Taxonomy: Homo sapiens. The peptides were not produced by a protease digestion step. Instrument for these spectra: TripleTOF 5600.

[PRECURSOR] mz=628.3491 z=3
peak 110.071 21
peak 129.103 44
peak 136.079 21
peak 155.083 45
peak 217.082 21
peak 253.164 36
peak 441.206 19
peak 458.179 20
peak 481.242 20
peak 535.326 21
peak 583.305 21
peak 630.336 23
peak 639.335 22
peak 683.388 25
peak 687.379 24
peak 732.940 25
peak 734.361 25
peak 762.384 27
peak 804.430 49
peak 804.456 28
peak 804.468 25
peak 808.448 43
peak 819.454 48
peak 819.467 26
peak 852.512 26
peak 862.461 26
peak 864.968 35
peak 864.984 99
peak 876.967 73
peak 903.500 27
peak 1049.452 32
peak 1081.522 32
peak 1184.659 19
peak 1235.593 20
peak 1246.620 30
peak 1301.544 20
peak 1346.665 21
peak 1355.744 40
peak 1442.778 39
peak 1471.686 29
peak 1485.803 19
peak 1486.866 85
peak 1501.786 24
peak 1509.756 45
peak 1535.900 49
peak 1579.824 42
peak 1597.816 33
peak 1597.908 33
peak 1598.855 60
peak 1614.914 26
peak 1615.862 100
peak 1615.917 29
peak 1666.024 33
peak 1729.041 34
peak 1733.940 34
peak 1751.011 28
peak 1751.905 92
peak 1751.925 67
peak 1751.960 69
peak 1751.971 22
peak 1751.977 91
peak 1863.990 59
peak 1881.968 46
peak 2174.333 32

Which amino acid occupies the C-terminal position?
Leucine or isoleucine, i.e. L/I.

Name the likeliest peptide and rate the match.
GPLELNREAVLRTSTNL
Est. probability: 0.99

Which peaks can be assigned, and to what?
ion	m/z
b_2	155.083
y_11++	630.336
y_12++	687.379
y_7	804.456
y_14++	808.448
b_15++	819.454
y_15++	864.984
y_8	903.500
y_12-H2O	1355.744
y_13	1486.866
y_14-H2O	1597.908
y_14-NH3	1598.855
y_14	1615.862
b_16-H2O	1733.940
b_16	1751.925

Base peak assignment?
That peak, m/z 1615.862, is y_14: the last 14 residues (ELNREAVLRTSTNL), charge 1+.